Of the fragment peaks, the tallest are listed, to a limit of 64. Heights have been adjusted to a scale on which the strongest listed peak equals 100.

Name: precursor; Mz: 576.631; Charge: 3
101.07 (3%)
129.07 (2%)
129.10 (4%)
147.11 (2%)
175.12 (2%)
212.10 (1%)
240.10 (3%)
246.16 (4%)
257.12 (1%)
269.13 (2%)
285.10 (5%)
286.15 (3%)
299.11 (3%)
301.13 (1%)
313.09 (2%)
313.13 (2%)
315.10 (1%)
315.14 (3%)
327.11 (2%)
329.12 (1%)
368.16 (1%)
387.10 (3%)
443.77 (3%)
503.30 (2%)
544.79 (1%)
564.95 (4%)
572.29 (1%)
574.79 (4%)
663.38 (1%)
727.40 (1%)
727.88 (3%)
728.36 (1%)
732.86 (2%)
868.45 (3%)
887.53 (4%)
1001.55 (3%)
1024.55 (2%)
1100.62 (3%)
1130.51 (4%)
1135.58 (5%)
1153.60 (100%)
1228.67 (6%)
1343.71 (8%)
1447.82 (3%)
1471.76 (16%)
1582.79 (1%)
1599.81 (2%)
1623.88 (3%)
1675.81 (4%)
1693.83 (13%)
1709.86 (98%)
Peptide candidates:
* QQQDQVDRNIKEAR	99%
Modified residues: none | Elemental formula: C69H118N26O26 | Share of listed intensity explained: 18% | Backbone bonds with an ion: 9 of 13 | Observed mass: 1726.871 Da | Order not shown by the fragments: R8-I10, K11-E12
Fragment matches:
101.07 (3%) <a1>
129.07 (2%) <n/a>
129.10 (4%) <n/a>
147.11 (2%) <n/a>
175.12 (2%) <y1>
212.10 (1%) <n/a>
240.10 (3%) <b2-17>
246.16 (4%) <y2>
257.12 (1%) <b2>
269.13 (2%) <n/a>
285.10 (5%) <n/a>
286.15 (3%) <n/a>
299.11 (3%) <n/a>
301.13 (1%) <n/a>
313.09 (2%) <n/a>
313.13 (2%) <n/a>
315.10 (1%) <n/a>
315.14 (3%) <n/a>
327.11 (2%) <n/a>
329.12 (1%) <n/a>
368.16 (1%) <b3-17>
387.10 (3%) <n/a>
443.77 (3%) <y7^2>
503.30 (2%) <y4>
544.79 (1%) <n/a>
564.95 (4%) <n/a>
572.29 (1%) <n/a>
574.79 (4%) <n/a>
663.38 (1%) <n/a>
727.40 (1%) <n/a>
727.88 (3%) <y12-17^2>
728.36 (1%) <n/a>
732.86 (2%) <b12-18^2>
868.45 (3%) <n/a>
887.53 (4%) <n/a>
1001.55 (3%) <y8>
1024.55 (2%) <n/a>
1100.62 (3%) <y9>
1130.51 (4%) <n/a>
1135.58 (5%) <n/a>
1153.60 (100%) <n/a>
1228.67 (6%) <y10>
1343.71 (8%) <y11>
1447.82 (3%) <n/a>
1471.76 (16%) <y12>
1582.79 (1%) <y13-17>
1599.81 (2%) <n/a>
1623.88 (3%) <n/a>
1675.81 (4%) <n/a>
1693.83 (13%) <n/a>
1709.86 (98%) <n/a>

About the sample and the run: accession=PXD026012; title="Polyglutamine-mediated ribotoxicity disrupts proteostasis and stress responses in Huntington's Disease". The study covers Homo sapiens and Mus musculus. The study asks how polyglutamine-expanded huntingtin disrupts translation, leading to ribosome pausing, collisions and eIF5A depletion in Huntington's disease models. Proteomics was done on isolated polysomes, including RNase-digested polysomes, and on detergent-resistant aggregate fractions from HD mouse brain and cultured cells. The digesting enzyme was trypsin. Where isotope peaks gave a fragment's charge, it was converted to its singly charged m/z.